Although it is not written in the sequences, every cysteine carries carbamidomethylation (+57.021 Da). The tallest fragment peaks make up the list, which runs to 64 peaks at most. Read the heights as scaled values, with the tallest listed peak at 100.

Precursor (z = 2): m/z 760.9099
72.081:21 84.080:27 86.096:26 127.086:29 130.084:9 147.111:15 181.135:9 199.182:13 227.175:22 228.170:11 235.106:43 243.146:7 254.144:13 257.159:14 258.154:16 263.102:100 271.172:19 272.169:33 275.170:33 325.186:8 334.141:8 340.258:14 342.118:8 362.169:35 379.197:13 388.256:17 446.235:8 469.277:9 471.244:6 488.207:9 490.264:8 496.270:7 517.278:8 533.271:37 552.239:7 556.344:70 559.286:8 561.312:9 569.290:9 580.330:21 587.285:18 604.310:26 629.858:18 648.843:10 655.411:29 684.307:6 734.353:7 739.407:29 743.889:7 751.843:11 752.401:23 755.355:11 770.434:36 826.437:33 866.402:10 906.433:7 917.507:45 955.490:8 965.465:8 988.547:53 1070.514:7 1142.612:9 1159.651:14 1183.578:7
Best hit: DFVK(carb)AFDVPAIQK, probability 90%
Formula: C71H109N17O20
Mass error: +1.2 ppm
Matched intensity: 64%
Bond coverage: 10 of 12
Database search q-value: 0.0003
Protein: Nitrous-oxide reductase (nosZ, I3R9L6)
Position in protein: 310-322
Taxon: Haloferax mediterranei
Stretches of unproven order: D1-F2, P9-A10
Explained peaks: 263.102 = b2, 556.344 = y5, 988.547 = y9, 917.507 = y8, 235.106 = a2, 533.271 = b4, 770.434 = y7, 362.169 = b3, 275.170 = y2, 655.411 = y6, 84.080 = immonium K-NH3, 604.310 = b5, 86.096 = immonium L/I, 752.401 = precursor-NH3 2+, 72.081 = immonium V, 580.330 = y10 2+, 629.858 = y11 2+, 587.285 = b5-NH3, 388.256 = y3, 147.111 = y1, 1159.651 = y10, 257.159 = y2-H2O, 866.402 = b7, 130.084 = y1-NH3, 1142.612 = y10-NH3, 965.465 = b8, 334.141 = int(AFD), 734.353 = b6-NH3, 243.146 = int(K(carb)A)

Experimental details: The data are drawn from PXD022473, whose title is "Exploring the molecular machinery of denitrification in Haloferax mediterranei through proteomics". Material from Haloferax mediterranei ATCC 33500 was analysed. The proteins had been digested by trypsin. Peptide fragmentation: CID.